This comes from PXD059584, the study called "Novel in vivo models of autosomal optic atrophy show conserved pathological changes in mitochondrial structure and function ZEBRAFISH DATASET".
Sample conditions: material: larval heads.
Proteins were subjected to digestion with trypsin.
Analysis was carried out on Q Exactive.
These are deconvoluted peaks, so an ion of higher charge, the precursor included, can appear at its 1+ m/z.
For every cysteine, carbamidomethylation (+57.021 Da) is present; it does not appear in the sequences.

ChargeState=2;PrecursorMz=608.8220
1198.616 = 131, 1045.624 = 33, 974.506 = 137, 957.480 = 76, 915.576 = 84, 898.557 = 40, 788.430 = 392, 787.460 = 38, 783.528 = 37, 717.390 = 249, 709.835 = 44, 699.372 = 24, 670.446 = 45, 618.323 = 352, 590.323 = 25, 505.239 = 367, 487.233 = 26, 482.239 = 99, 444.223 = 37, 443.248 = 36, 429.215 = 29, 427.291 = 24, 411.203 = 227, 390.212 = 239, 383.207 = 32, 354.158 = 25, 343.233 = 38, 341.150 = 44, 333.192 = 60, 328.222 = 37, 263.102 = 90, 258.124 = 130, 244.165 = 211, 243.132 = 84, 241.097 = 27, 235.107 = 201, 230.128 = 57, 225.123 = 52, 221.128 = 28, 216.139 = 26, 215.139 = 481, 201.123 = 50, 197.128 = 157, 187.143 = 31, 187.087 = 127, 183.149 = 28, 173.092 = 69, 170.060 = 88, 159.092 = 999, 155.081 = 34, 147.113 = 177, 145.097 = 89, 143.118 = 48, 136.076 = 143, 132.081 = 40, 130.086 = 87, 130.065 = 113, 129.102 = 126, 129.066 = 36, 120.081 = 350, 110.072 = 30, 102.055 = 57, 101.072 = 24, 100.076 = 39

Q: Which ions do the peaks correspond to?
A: 147.113 y1 +K | 333.192 y2 +W | 390.212 y3 +G | 505.239 y4 +N(+0.98) | 618.323 y5 +L | 717.390 y6 +V | 788.430 y7 +A | 974.506 y8 +W | 243.132 b2 +EL | 429.215 b3 +W | 129.102 y1-H2O | 130.086 y1-NH3 | 487.233 y4-H2O | 957.480 y8-NH3 | 225.123 b2-H2O | 411.203 b3-H2O | 482.239 b4-H2O | 102.055 a1 | 215.139 a2 | 230.128 int(WA-CO) | 258.124 int(WA) | 159.092 W immonium

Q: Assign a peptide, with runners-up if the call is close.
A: ELWAVLN(+0.98)GWK
Confidence: 0.99